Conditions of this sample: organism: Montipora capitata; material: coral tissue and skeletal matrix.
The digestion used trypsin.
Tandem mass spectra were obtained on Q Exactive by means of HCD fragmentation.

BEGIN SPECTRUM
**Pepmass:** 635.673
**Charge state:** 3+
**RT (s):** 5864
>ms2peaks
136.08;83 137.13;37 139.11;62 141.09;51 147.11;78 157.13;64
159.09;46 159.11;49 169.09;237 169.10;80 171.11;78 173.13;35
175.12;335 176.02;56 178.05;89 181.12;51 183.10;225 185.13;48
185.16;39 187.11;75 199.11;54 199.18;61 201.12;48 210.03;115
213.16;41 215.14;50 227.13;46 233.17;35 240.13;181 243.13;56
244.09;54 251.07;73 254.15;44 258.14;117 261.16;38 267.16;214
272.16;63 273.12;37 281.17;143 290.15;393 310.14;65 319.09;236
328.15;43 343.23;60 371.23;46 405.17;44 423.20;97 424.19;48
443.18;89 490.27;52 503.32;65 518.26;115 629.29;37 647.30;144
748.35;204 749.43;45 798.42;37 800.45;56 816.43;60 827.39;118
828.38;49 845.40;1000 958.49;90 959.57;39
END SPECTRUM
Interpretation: no reliable match